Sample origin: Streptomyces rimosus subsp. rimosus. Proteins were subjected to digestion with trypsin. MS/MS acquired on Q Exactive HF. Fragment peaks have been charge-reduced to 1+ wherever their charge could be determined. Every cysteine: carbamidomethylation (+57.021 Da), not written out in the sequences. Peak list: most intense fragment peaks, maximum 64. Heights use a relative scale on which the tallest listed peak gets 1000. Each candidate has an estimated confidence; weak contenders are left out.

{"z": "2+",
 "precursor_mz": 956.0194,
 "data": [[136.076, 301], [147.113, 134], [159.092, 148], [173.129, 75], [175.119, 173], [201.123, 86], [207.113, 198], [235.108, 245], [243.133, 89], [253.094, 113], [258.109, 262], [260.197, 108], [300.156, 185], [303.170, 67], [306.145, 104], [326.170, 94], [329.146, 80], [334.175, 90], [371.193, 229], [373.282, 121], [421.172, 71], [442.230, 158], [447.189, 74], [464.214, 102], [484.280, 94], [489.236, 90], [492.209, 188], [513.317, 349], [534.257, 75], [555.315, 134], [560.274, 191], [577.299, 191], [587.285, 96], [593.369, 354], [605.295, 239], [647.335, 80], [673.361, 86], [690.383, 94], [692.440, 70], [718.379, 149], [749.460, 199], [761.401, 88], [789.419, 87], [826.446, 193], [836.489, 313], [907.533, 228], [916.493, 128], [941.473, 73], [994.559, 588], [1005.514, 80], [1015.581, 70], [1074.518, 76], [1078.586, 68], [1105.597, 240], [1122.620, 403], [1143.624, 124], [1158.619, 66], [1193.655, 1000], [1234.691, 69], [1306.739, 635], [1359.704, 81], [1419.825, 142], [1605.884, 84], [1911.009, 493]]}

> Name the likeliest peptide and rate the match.
AYAGELLAQSASGVGYLLK
How sure: 0.99

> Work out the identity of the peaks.
147.113 [y1 +K], 260.197 [y2 +L], 373.282 [y3 +L], 593.369 [y5 +GY], 692.440 [y6 +V], 749.460 [y7 +G], 836.489 [y8 +S], 907.533 [y9 +A], 994.559 [y10 +S], 1122.620 [y11 +Q], 1193.655 [y12 +A], 1306.739 [y13 +L], 1419.825 [y14 +L], 1605.884 [y16 +GE], 235.108 [b2 +AY], 306.145 [b3 +A], 492.209 [b5 +GE], 605.295 [b6 +L], 718.379 [b7 +L], 789.419 [b8 +A], 1105.597 [y11-NH3], 587.285 [b6-H2O], 207.113 [a2], 464.214 [a5], 577.299 [a6], 690.383 [a7], 243.133 [int EL], 258.109 [int AGE], 300.156 [int GEL], 334.175 [int GYL], 371.193 [int AGEL], 421.172 [int YAGE], 136.076 [immonium Y]